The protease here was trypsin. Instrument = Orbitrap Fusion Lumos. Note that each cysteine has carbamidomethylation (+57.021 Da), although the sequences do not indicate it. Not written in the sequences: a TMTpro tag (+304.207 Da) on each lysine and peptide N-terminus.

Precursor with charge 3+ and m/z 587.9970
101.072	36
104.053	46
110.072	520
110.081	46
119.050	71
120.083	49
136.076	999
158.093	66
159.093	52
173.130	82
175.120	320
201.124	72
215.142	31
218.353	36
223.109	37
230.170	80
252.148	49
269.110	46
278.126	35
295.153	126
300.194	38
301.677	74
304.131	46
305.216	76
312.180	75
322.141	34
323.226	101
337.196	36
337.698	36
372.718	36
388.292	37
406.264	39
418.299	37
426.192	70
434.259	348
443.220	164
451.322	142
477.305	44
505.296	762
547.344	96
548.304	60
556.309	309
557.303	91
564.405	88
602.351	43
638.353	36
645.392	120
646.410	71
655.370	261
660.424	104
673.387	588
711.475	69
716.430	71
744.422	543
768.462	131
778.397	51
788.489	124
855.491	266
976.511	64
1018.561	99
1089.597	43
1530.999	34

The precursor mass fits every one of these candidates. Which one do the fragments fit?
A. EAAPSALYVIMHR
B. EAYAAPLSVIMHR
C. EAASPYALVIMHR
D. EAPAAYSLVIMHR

EAPAAYSLVIMHR, option D. The b and y ion matches total 9 for A, 8 for B, 8 for C and 14 for D.

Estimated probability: 99%
Peak labels: 104.05 -> immonium M | 110.07 -> immonium H | 136.08 -> immonium Y | 158.09 -> y1-17 | 173.13 -> internal SL-28 | 175.12 -> y1 | 201.12 -> internal SL | 269.11 -> internal MH | 295.15 -> y2-17 | 300.19 -> internal SLV | 304.13 -> internal AYS-18 | 305.22 -> cleaved tag | 312.18 -> y2 | 322.14 -> internal AYS | 406.26 -> a1 | 426.19 -> y3-17 | 434.26 -> b1 | 443.22 -> y3 | 477.31 -> a2 | 505.30 -> b2 | 556.31 -> y4 | 602.35 -> b3 | 638.35 -> y5-17 | 645.39 -> a4 | 655.37 -> y5 | 673.39 -> b4 | 716.43 -> a5 | 744.42 -> b5 | 768.46 -> y6 | 855.49 -> y7 | 976.51 -> b7-18 | 1018.56 -> y8 | 1089.60 -> y9